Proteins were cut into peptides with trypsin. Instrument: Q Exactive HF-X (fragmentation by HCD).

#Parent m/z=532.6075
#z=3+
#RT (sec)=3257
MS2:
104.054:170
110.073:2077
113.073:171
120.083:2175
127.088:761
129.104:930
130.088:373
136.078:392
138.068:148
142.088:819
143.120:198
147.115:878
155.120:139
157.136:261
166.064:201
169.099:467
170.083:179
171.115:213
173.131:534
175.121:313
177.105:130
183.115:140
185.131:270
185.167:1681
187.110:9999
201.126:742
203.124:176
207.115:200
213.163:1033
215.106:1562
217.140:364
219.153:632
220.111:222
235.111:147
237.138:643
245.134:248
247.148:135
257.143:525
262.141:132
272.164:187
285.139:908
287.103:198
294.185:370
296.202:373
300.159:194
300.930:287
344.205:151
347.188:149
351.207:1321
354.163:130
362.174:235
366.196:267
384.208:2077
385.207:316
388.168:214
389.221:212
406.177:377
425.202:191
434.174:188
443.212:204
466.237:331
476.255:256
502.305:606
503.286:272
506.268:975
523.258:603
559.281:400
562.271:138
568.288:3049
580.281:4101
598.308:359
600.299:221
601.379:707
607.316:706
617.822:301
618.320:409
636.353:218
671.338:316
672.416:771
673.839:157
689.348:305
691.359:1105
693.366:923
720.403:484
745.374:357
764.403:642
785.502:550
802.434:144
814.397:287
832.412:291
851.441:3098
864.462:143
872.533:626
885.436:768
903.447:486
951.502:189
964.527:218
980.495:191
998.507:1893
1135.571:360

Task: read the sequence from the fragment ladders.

The precursor ion (m/z 532.6075, charge 3+) has a neutral mass of 1594.801 Da.

Beginning at water plus a proton (19.018), read the y ions from the C-terminus:
y1 147.115: +128.097 = K
y2 294.185: +147.070 = F
y3 351.207: +57.022 = G
y4 466.237: +115.030 = D
y5 523.258: +57.021 = G
y6 580.281: +57.023 = G
y7 693.366: +113.085 = L/I
y8 764.403: +71.037 = A
y9 851.441: +87.038 = S
y10 998.507: +147.066 = F
y11 1135.571: +137.064 = H
Intact peptide (MH+) less the final y ion: 460.24 = residues not identified by this step

From the N-terminus, the b series, with one proton (1.007) as its origin:
b2 215.106: +214.099 = perhaps D + V (order unknown)
b3 362.174: +147.068 = F
b5 598.308: +236.134 = perhaps H + V (order unknown)
b6 745.374: +147.066 = F
b7 832.412: +87.038 = S
b8 903.447: +71.035 = A

b 362.174 plus y 1135.571 differs from the neutral mass plus two protons by 99.07 = V

Partial sequence: {214.099}FVHFSALGGDGFK. Any L could be I.

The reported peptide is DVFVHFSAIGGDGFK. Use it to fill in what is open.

- DV: calculated 214.095, observed 214.099
The whole peptide comes to 1594.778 Da, against 1594.801 measured.

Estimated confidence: secure, 99%
Ions assigned:
* 147.115 = y1
* 294.185 = y2
* 351.207 = y3
* 466.237 = y4
* 523.258 = y5
* 580.281 = y6
* 693.366 = y7
* 347.188 = y7++
* 764.403 = y8
* 851.441 = y9
* 998.507 = y10
* 1135.571 = y11
* 568.288 = y11++
* 617.822 = y12++
* 691.359 = y13++
* 215.106 = b2
* 362.174 = b3
* 598.308 = b5
* 745.374 = b6
* 832.412 = b7
* 903.447 = b8
* 129.104 = y1-H2O
* 130.088 = y1-NH3
* 562.271 = y6-H2O
* 980.495 = y10-H2O
* 559.281 = y11-H2O++
* 814.397 = b7-H2O
* 885.436 = b8-H2O
* 187.110 = a2
* 143.120 = internal IG-CO
* 157.136 = internal AI-CO
* 171.115 = internal IG
* 185.131 = internal AI
* 207.115 = internal FS-CO
* 219.153 = internal VF-CO
* 235.111 = internal FS
* 237.138 = internal VH
* 247.148 = internal VF
* 257.143 = internal HF-CO
* 272.164 = internal SAI
* 285.139 = internal HF
* 287.103 = internal GGDG
* 384.208 = internal FVH
* 443.212 = internal HFSA
* 110.073 = imm. H
* 120.083 = imm. F
* 618.320 = y12++ 13C